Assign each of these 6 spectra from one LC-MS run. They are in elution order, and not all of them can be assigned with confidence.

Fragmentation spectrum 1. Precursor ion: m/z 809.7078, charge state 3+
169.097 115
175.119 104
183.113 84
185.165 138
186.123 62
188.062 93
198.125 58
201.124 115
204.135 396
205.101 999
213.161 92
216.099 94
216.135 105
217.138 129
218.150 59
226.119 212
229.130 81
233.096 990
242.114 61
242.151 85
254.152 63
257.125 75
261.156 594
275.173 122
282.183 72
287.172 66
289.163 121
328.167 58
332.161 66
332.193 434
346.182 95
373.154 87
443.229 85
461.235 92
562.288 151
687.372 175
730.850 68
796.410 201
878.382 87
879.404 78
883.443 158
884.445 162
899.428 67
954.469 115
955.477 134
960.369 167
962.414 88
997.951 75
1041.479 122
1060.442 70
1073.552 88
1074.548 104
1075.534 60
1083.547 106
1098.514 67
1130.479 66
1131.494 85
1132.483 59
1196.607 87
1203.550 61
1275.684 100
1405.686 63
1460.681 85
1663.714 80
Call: TMISAGGYADTRPVESNDTEAGK(cam) (0.30) / TMISAGGYADTRPVESNDTE(cam)AGK (0.10)
The fragments leave the site open.
Measured neutral mass: 2426.102 Da
Peak labels, assuming the first: 205.101 = a2, 233.096 = b2, 261.156 = y2, 332.193 = y3, 204.135 = y1, 562.288 = y5, 1041.479 = y20^2+, 201.124 = internal-IS, 346.182 = b3, 216.099 = internal-SAG, 461.235 = y4, 878.382 = y8, 443.229 = y4-H2O, 1460.681 = y13, 183.113 = internal-IS-H2O, 997.951 = y19^2+, 730.850 = y13^2+, 186.123 = y1-H2O, 1203.550 = y11, 328.167 = b3-H2O

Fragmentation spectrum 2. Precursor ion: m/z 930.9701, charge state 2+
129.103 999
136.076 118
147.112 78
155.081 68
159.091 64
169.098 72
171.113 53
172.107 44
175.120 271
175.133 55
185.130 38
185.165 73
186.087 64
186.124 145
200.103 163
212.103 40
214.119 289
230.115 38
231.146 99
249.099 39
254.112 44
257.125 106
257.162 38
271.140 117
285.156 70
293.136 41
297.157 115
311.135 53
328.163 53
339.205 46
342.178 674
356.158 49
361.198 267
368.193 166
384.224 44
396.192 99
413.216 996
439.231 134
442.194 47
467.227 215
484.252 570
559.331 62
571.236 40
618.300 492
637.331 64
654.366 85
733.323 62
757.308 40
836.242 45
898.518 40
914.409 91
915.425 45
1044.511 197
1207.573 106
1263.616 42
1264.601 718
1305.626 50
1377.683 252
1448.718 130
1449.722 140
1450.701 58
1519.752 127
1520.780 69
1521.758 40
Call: (cam)-VGQAAIGYIPTDQEWR (0.70)
Measured neutral mass: 1859.926 Da
Peak labels: 129.103 = a1, 413.216 = b4, 1264.601 = y10, 342.178 = b3, 484.252 = b5, 618.300 = y4, 214.119 = b2, 175.120 = y1, 361.198 = y2, 1377.683 = y11, 467.227 = b5-NH3, 1044.511 = y8, 200.103 = internal-QA, 186.124 = a2, 1449.722 = y12 13C, 1448.718 = y12, 1519.752 = y13, 136.076 = immonium Y, 271.140 = internal-QAA, 257.125 = internal-GQA, 1207.573 = y9, 396.192 = b4-NH3, 914.409 = y7-NH3, 654.366 = b7, 159.091 = immonium W, 637.331 = b7-NH3, 186.087 = internal-GQ, 733.323 = y5, 171.113 = internal-IG, 328.163 = internal-GQAA, 442.194 = internal-PTDQ, 172.107 = internal-QA-CO, 384.224 = internal-QAAI, 571.236 = internal-PTDQE, 185.130 = internal-AI

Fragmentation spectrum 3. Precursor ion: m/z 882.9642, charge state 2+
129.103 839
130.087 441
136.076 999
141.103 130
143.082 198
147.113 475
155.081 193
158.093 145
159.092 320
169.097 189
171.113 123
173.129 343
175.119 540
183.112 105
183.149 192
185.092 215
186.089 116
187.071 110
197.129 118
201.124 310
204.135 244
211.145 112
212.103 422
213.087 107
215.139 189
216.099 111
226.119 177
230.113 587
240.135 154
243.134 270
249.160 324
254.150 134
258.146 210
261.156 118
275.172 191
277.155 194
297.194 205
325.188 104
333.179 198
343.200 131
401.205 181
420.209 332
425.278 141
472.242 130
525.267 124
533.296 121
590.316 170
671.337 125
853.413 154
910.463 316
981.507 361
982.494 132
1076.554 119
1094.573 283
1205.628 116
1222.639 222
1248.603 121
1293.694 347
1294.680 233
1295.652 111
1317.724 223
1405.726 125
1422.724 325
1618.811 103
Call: no peptide assigned
Measured neutral mass: 1763.914 Da

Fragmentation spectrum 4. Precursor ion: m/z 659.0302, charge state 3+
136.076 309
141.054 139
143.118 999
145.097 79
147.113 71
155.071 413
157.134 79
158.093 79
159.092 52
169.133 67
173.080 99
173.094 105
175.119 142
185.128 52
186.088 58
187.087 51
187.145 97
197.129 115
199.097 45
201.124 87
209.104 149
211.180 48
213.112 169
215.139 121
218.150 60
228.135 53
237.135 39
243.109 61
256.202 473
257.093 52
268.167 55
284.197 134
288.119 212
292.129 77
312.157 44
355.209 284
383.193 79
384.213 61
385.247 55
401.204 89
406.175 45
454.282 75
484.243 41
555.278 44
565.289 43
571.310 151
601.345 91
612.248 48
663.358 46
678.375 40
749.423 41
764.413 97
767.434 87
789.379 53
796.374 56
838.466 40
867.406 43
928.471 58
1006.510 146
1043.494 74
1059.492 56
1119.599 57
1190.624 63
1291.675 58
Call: (cam)-ILTADLTAINQYFVHAK (0.70)
Measured neutral mass: 1974.069 Da
Peak labels: 143.118 = a1, 256.202 = a2, 136.076 = immonium Y, 355.209 = y3, 288.119 = internal-TAD, 571.310 = b5, 209.104 = internal-HA, 1006.510 = y8, 284.197 = b2, 215.139 = internal-LT, 197.129 = internal-LT-H2O, 173.094 = internal-TA, 187.145 = internal-LT-CO, 764.413 = y6, 601.345 = y5, 401.204 = internal-LTAD, 201.124 = y2-NH3, 767.434 = b7-H2O, 157.134 = internal-AI-CO, 145.097 = internal-TA-CO, 292.129 = internal-QY, 454.282 = y4, 147.113 = y1, 1190.624 = y10, 243.109 = internal-NQ, 218.150 = y2, 1291.675 = y11, 1119.599 = y9, 385.247 = b3, 228.135 = internal-IN, 185.128 = internal-AI, 406.175 = internal-NQY, 838.466 = b8-H2O, 237.135 = internal-VH

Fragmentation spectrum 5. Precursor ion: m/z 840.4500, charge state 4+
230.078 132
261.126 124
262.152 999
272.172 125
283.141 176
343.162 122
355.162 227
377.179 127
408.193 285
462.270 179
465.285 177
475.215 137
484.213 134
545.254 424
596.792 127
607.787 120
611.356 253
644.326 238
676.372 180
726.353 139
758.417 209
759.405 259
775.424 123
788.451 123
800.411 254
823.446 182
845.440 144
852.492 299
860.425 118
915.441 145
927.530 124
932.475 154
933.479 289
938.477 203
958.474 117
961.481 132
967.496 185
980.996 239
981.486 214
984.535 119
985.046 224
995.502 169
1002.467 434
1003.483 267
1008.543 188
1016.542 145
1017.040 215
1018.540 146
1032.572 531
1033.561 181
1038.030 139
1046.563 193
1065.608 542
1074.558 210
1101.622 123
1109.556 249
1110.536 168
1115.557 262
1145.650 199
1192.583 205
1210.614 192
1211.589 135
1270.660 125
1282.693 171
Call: RDVDVTFQHDAGHLAGLQIHIGSIVVDSTVR isolated at M+3 (0.85)
Chemical formula: C146H235N45O46
Calculated monoisotopic mass: 3354.7433 Da
Backbone bonds with an ion: 9 of 30
Measured neutral mass: 3357.771 Da (M+3 peak)
Peak labels: 1032.572 = y10, 933.479 = a8, 980.996 = b18^2+, 758.417 = y7-NH3, 1145.650 = y11, 676.372 = y6, 462.270 = y4, 1282.693 = y12, 961.481 = b8, 775.424 = y7, 860.425 = b16^2+

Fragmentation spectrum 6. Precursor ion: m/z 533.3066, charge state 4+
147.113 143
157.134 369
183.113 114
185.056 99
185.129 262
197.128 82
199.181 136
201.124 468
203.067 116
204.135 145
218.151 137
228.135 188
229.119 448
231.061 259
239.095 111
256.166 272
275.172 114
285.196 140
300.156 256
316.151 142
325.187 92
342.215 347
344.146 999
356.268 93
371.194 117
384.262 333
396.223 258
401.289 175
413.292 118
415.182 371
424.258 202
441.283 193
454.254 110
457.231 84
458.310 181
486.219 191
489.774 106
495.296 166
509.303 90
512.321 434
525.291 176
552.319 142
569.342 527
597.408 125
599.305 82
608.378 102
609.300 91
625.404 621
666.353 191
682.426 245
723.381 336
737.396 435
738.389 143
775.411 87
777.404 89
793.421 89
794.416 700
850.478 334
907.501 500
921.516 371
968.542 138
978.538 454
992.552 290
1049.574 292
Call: KGVVQILDDLAALAYRE(cam)AK (0.65) / KGVVQILDDLAALAYREAK(cam) (0.05)
The fragments leave the site open.
Measured neutral mass: 2129.197 Da
Peak labels, assuming the first: 344.146 = internal-LDD, 794.416 = y6, 625.404 = b6, 907.501 = y7, 201.124 = y2-NH3, 978.538 = y8, 512.321 = b5, 415.182 = internal-DDLA, 723.381 = y5, 384.262 = b4, 1049.574 = y9, 992.552 = b18^2+, 256.166 = internal-GVV, 300.156 = internal-DLA, 525.291 = y9^2+, 495.296 = b5-NH3, 147.113 = y1, 285.196 = b3, 968.542 = b9, 218.151 = y2, 597.408 = a6, 371.194 = internal-DLAA, 454.254 = y7^2+, 489.774 = y8^2+, 608.378 = b6-NH3, 356.268 = a4, 457.231 = internal-ILDD

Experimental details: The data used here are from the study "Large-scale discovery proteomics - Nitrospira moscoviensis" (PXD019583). The biological source of the sample is Nitrospira moscoviensis. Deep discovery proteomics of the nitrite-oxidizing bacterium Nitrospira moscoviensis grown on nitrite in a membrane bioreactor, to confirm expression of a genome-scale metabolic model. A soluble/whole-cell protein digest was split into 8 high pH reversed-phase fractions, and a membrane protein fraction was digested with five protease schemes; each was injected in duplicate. Conditions of this sample: strain: M-1; genome: NZ_CP011801.1; material: cells; medium: NOB mineral salts medium with nitrite; setting: membrane bioreactor, steady state; extract: membrane protein fraction (DDM solubilised). The protease here was trypsin. Mass spectrometer: Q Exactive.